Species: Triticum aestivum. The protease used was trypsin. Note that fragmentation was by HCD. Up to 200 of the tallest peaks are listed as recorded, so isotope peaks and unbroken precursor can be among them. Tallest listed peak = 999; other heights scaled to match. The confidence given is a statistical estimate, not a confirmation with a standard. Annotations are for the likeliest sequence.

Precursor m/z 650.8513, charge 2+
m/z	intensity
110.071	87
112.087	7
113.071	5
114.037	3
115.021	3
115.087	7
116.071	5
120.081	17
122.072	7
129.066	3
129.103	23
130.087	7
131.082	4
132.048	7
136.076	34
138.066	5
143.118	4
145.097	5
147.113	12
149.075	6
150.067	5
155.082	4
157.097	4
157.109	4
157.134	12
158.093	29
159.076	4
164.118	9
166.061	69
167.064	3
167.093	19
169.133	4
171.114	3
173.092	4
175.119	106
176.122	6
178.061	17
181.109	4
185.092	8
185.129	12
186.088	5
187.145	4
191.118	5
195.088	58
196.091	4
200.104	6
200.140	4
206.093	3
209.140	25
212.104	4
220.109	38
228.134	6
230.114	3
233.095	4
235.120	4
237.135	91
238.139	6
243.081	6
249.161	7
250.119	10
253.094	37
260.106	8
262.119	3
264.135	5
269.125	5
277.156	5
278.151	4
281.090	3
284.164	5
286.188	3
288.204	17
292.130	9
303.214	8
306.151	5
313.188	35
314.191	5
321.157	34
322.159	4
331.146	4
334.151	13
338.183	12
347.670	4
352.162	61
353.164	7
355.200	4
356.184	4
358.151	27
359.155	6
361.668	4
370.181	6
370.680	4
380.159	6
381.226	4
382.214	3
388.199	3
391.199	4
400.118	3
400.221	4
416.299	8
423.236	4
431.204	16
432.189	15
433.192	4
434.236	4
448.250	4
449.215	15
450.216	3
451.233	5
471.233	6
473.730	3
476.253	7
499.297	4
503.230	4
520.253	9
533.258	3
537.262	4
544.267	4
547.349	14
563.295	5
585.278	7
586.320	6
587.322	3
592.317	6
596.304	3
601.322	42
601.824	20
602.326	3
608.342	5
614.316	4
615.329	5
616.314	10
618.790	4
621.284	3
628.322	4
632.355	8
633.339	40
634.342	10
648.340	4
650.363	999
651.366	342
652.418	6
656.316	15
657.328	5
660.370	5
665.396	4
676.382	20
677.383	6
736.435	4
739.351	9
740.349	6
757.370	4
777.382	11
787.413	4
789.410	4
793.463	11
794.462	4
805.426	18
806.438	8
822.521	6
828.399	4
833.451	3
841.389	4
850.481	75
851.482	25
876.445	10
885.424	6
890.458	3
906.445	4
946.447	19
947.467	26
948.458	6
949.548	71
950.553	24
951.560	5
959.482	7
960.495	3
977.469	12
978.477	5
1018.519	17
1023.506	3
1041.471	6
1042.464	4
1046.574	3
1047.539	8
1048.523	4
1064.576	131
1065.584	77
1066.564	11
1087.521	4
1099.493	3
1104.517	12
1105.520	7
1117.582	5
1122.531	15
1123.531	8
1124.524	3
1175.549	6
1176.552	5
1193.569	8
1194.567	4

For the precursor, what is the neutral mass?
(m/z − 1.00728) × 2 = 1299.688 Da.

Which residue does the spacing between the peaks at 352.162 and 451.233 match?
Gap: 99.071 | Match: valine (V) | Residue mass: 99.068

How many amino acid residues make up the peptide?
Length: 12 residues.

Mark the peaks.
1064.58,y10
175.12,y1
237.14,b2
110.07,imm. H
1065.58,y10 iso1
850.48,y8
949.55,y9
352.16,b3
601.32,y11^2
253.09,internal HD
321.16,y2-17
136.08,imm. Y
158.09,y1-17
209.14,a2
851.48,y8 iso1
950.55,y9 iso1
129.10,internal VG-28
601.82,y11^2 iso1
334.15,b3-18
338.18,y2
793.46,y7
112.09,imm. R-17
353.16,b3 iso1
249.16,internal IY-28
176.12,y1 iso1
592.32,y11-18^2
238.14,b2 iso1
951.56,y9 iso2
277.16,internal IY
145.10,internal AT-28
186.09,internal GGA
451.23,b4
794.46,y7 iso1
157.10,internal VG
322.16,y2-17 iso1
173.09,internal AT
665.40,y5
212.10,internal GAT-18
157.11,y1-18
736.44,y6
155.08,internal AT-18
423.24,a4
602.33,y11^2 iso2
230.11,internal GAT
129.07,internal GA
833.45,y8-17
1046.57,y10-18

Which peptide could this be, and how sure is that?
VHDVGGATLIYR
Match probability: 99%

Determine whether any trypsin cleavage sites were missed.
None were missed.

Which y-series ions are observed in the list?
y1, y2, y5, y6, y7, y8, y9, y10 and y11.

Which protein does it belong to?
Uncharacterized protein (LOC123046941, A0A3B6CE15), residues 208 to 219 (not unique: other genes encoding it, 4).

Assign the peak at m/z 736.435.
Assignment for m/z 736.435: y6, i.e. the last 6 residues (ATLIYR), charge 1+.